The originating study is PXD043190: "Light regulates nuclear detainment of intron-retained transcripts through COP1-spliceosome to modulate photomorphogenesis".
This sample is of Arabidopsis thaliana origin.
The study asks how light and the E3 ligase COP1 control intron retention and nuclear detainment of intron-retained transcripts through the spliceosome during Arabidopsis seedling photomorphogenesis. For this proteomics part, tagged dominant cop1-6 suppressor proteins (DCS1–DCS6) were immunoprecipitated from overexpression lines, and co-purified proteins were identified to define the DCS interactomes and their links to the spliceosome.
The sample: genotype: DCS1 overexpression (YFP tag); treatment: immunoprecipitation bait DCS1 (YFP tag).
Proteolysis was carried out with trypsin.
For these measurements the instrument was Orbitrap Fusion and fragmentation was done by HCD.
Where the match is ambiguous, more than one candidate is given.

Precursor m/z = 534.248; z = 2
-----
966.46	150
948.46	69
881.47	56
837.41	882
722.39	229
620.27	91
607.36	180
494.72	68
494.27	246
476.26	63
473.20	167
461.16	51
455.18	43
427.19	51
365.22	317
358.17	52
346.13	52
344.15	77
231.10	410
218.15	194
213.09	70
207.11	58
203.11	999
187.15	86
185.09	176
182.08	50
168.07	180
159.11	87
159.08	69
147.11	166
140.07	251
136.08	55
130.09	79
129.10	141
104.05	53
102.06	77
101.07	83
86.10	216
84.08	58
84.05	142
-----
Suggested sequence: TEDDIEFAK, probability 0.99
Mods: none
Theoretical neutral mass: 1066.4819 Da
Intensity explained: 77%
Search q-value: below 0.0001
Precursor neutral mass: 1066.481 Da
Stretches of unproven order: none
Peak assignments: immonium E-18 (84.05), immonium K-17 (84.08), immonium L/I (86.10), immonium E (102.06), y(1)-18 (129.10), y(1)-17 (130.09), y(1) (147.11), a(2) (203.11), b(2)-18 (213.09), y(2) (218.15), b(2) (231.10), internal DDI (344.15), b(3) (346.13), internal DIE (358.17), y(3) (365.22), b(4) (461.16), internal EDDI (473.20), y(4)-18 (476.26), y(4) (494.27), y(5) (607.36), y(6) (722.39), y(7) (837.41), y(8) (966.46)